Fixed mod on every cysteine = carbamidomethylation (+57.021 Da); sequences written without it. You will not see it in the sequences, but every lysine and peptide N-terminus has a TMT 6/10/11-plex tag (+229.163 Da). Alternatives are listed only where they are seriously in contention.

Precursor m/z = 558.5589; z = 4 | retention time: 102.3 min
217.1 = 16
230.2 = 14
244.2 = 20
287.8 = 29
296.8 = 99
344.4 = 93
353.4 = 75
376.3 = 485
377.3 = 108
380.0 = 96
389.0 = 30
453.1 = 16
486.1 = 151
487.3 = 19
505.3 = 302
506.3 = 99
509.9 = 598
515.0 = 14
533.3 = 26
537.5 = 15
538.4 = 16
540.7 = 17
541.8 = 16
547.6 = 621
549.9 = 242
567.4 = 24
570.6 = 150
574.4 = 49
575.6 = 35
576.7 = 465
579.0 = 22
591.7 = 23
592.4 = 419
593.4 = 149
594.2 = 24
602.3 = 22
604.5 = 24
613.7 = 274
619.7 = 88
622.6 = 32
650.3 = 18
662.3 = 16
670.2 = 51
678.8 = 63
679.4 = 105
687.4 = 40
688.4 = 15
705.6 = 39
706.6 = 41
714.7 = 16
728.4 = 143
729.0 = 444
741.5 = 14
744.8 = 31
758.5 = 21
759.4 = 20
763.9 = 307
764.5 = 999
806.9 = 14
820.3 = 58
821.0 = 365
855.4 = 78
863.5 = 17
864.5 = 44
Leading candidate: GMDASLSHQSLVALSEK (very strong, 99%)
Elemental formula: C90[13C]8H165N23[15N]2O31S | Error: +1.4 ppm | Matched intensity: 35% | Bond coverage: 11 of 16 | Taxon: Homo sapiens | Precursor neutral mass: 2230.206 Da
Assignments:
y3²⁺	296.8
y4²⁺	353.4
y1	376.3
y1+i	377.3
y2	505.3
y2+i	506.3
b3	533.3
y3-H2O	574.4
b9²⁺	579.0
y3	592.4
y3+i	593.4
y9²⁺	602.3
b4	604.5
b10-H2O²⁺ or b10-NH3²⁺	613.7
b10²⁺	622.6
b11²⁺	678.8
y4-H2O	687.4
y4-H2O+i	688.4
b12²⁺	728.4
y5-H2O	758.5
b13²⁺	763.9

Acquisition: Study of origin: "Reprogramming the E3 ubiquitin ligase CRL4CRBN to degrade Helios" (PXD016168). The sample comes from Homo sapiens. Recorded for this sample: run type: fraction series; strain: Jurkat; material: cells; health: T-cell acute lymphoblastic leukemia cell line; time: 4 hours; tmt channels: vehicle (DMSO) x3, ALV1 1 µM, ALV2 1 µM; fraction: 3. Proteolysis was carried out with trypsin. Acquired on Orbitrap Fusion Lumos with CID. Fragment m/z values are accurate only to about 0.5.